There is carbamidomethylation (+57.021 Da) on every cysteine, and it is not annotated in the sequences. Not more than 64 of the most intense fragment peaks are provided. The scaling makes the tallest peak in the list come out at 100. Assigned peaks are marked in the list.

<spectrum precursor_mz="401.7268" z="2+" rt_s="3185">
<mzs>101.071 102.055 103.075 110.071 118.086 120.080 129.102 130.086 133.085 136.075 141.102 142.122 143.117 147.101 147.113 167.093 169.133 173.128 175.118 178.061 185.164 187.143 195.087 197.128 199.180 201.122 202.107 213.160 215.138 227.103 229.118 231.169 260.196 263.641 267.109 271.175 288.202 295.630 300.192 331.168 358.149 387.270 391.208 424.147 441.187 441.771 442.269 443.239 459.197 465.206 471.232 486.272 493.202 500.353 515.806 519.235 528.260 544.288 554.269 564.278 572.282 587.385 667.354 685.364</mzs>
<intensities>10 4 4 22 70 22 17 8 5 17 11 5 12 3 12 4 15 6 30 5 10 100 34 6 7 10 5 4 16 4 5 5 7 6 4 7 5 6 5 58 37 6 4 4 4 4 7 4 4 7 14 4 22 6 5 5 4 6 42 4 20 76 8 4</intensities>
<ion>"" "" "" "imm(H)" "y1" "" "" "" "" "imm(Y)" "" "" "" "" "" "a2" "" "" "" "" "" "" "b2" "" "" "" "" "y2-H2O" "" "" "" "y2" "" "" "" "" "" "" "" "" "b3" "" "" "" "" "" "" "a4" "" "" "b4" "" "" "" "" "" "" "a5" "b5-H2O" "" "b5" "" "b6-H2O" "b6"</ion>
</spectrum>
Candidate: GHYITIV - fairly high
Mods: none
Chemical formula: C38H59N9O10
Monoisotopic mass: 801.4385 Da
Error: +0.7 ppm
Intensity explained: 33%
Organism: Homo sapiens
Neutral mass: 801.439 Da
Residues whose order the peaks leave open: G1-H2

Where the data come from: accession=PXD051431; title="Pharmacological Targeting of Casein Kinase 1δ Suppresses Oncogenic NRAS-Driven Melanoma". The material is from Homo sapiens. Sample conditions: material: cells; treatment: bait: FLAG-S-USP46; extract: tandem affinity purification (anti-FLAG then S-protein). Digested with trypsin. Fragmentation was carried out by HCD, with Q Exactive as the instrument.